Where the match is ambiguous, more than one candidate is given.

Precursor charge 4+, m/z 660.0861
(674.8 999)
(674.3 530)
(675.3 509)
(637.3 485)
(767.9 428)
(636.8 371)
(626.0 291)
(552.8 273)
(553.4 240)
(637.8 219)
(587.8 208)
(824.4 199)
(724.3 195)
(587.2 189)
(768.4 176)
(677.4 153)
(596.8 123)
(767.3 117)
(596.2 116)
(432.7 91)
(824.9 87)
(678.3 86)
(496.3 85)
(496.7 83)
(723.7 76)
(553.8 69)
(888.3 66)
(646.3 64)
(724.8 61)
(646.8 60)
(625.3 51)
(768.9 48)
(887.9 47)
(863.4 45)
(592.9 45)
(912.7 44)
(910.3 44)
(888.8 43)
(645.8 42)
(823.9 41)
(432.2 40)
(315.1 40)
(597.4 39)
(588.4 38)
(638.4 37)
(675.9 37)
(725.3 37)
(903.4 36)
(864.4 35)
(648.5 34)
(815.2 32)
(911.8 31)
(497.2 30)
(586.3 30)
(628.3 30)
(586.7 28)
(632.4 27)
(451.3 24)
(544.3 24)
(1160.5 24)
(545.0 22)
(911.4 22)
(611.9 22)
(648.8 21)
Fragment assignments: 626.0 is y10^2; 674.8 is y11^2; 724.3 is y12^2; 767.9 is y13^2; 824.4 is y14^2; 887.9 is y15^2; 677.4 is b4; 863.4 is b5; 496.3 is b6^2; 552.8 is b7^2; 678.3 is b4 13C
Interpretation: [TMTpro]-DSGLWQLSVPYRPEQGESER [0.90]
Modifications: a TMTpro tag on the N-terminus
Elemental formula: C109[13C]7H178N30[15N]2O38
Calculated monoisotopic mass: 2636.3155 Da
Mass error: -0.1 ppm
Matched intensity: 36%
Source protein: Monooxygenase (KY5_6676, A0A291QJQ1)
Protein's organism: Streptomyces formicae
Order not fixed by the main ion series: D1-L4, Y11-R20

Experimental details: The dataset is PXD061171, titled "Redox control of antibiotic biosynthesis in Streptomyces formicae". Biological source: Streptomyces formicae. Recorded for this sample: material: whole-cell biomass; medium: SFM agar; time: 5 days growth. Peptides were generated by digestion with trypsin. The instrument in this experiment was Orbitrap Eclipse; ions were fragmented by CID. Fragment tolerance: 0.5 m/z.